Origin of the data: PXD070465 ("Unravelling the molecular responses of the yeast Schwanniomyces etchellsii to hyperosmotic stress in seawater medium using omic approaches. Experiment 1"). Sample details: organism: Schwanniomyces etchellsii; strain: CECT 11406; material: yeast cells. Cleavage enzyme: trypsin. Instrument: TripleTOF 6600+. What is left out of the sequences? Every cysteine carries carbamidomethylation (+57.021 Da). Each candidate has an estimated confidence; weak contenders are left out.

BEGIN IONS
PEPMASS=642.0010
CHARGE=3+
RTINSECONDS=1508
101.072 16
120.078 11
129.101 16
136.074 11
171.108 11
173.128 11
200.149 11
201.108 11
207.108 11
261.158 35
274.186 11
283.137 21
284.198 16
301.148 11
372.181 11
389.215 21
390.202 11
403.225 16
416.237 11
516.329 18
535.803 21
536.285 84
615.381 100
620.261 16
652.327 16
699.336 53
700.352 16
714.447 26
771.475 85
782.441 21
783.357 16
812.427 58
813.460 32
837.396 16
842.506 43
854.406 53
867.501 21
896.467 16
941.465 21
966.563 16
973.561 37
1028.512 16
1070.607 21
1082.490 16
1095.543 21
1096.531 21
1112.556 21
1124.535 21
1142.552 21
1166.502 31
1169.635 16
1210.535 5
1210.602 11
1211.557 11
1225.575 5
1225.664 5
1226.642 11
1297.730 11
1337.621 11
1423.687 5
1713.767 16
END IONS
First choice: ATQPNDVGAPMAGVVIEVR (99%)
Chemical formula: C82H138N24O27S
Calculated monoisotopic mass: 1922.9884 Da
Matched intensity: 41%
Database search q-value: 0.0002
Precursor neutral mass: 1922.981 Da
Residues whose order the peaks leave open: A1-Q3, P4-D6, V7-G8, V15-I16, V18-R19
Peak annotations:
274.186: y2
283.137: b3-H2O
301.148: b3
403.225: y3
535.803: y10²⁺
615.381: y5
714.447: y6
771.475: y7
783.357: b8
812.427: y16²⁺
842.506: y8
854.406: b9
973.561: y9
1070.607: y10
1082.490: b11
1210.535: b13
1297.730: y13